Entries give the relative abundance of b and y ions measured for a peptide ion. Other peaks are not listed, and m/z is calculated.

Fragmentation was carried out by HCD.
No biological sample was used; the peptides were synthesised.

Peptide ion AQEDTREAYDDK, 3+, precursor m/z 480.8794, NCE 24
147.113  2% y(1); 200.103  23% b(2); 262.140  11% y(2); 329.146  2% b(3); 351.164  1% b(6)^2+; 377.167  1% y(3); 415.686  1% b(7)^2+; 444.173  4% b(4); 451.204  6% b(8)^2+; 499.233  21% y(8)^2+
540.230  1% y(4); 556.746  11% y(9)^2+; 590.249  4% b(10)^2+; 611.267  2% y(5); 621.268  100% y(10)^2+; 647.763  1% b(11)^2+; 685.297  8% y(11)^2+

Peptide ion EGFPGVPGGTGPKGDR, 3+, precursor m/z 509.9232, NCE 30
175.119  6% y(1); 187.071  9% b(2); 334.140  2% b(3); 347.167  1% y(3); 394.206  2% y(8)^2+; 422.717  5% y(9)^2+; 471.244  100% y(10)^2+; 520.778  5% y(11)^2+; 549.289  9% y(12)^2+; 572.315  1% y(5)
597.815  23% y(13)^2+; 629.337  3% y(6); 671.349  1% y(14)^2+; 730.384  1% y(7); 787.406  1% y(8); 844.427  5% y(9); 941.480  20% y(10); 1097.570  1% y(12)

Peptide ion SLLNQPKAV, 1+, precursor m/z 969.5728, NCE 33
201.123  28% b(2); 314.207  31% b(3); 317.218  21% y(3); 414.271  100% y(4); 428.250  32% b(4); 556.309  21% b(5); 852.494  32% b(8)

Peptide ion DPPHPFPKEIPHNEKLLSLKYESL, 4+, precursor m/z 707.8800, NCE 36
110.071  100% immonium H; 132.102  59% y(1); 213.087  49% b(2); 219.134  57% y(2); 310.140  16% b(3); 348.177  4% y(3); 447.199  22% b(4); 458.737  2% b(8)^2+; 464.907  3% b(12)^3+; 511.240  6% y(4)
525.291  4% y(13)^3+; 544.251  2% b(5); 557.642  7% y(14)^3+; 626.328  6% b(16)^3+; 639.335  32% y(5); 691.320  13% b(6); 696.857  5% b(12)^2+; 713.400  14% y(18)^3+; 718.903  7% y(12)^2+; 752.419  13% y(6)
762.423  6% y(19)^3+; 773.427  10% b(20)^3+; 787.433  9% y(13)^2+; 794.774  3% y(20)^3+; 835.959  16% y(14)^2+; 839.451  27% y(7); 840.460  48% y(21)^3+; 882.447  7% b(15)^2+; 952.535  12% y(8); 1065.619  6% y(9)
1069.596  8% y(18)^2+; 1191.657  7% y(20)^2+

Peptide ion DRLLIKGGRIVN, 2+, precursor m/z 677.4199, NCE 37
133.061  11% y(1); 232.129  3% y(2); 272.135  23% b(2); 385.219  4% b(3); 428.772  1% y(8)^2+; 485.314  1% y(9)^2+; 498.303  8% b(4); 501.314  2% y(4); 505.317  40% b(9)^2+; 541.856  2% y(10)^2+
558.336  2% y(5); 561.859  14% b(10)^2+; 611.388  100% b(5); 611.393  100% b(11)^2+; 615.357  17% y(6); 619.906  93% y(11)^2+; 739.482  8% b(6); 743.452  21% y(7); 796.504  1% b(7); 853.525  2% b(8)
856.536  13% y(8); 969.620  9% y(9); 1082.704  12% y(10)

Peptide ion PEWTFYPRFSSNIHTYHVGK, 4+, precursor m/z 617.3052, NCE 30
147.113  23% y(1); 204.134  49% y(2); 227.103  100% b(2); 303.203  24% y(3); 413.182  16% b(3); 421.219  25% y(7)^2+; 440.262  9% y(4); 477.761  5% y(8)^2+; 514.230  9% b(4); 539.261  3% b(8)^2+
548.286  3% y(14)^3+; 578.299  3% y(10)^2+; 588.283  13% b(14)^3+; 602.641  11% y(15)^3+; 603.325  19% y(5); 612.795  67% b(9)^2+; 621.965  5% b(15)^3+; 651.664  13% y(16)^3+; 661.298  5% b(5); 685.346  44% y(17)^3+
704.373  33% y(6); 722.006  14% b(17)^3+; 747.373  89% y(18)^3+; 756.849  14% b(12)^2+; 790.387  30% y(19)^3+; 821.926  14% y(14)^2+; 841.432  25% y(7); 903.458  11% y(15)^2+; 976.992  24% y(16)^2+; 1027.516  21% y(17)^2+